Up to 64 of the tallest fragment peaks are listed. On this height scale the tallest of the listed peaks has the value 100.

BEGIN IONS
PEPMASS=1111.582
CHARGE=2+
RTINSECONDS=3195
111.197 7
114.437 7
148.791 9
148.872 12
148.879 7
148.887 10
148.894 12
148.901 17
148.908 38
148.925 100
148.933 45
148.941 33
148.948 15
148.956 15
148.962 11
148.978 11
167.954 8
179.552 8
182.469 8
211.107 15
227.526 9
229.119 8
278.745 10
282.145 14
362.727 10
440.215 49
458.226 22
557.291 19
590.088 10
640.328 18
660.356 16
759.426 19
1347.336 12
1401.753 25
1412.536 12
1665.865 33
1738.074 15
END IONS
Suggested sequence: [Acetyl]-VSATGVTYGSVNTAIVAEELAK
How sure: 0.40
Alternatives: none found
Fragment ions: b2-H2O 211.107, b2 229.119, b3-H2O 282.145, b5-H2O 440.215, b5 458.226, b6 557.291, b7-H2O 640.328, y6 660.356, y7 759.426, y14 1401.753, y16 1665.865

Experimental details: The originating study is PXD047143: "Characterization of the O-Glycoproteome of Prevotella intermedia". The sample is from Prevotella intermedia ATCC 25611 = DSM 20706. Experimental condition: strain: ATCC 25611. The peptides result from digestion with trypsin. The spectra were recorded on Orbitrap Fusion Lumos.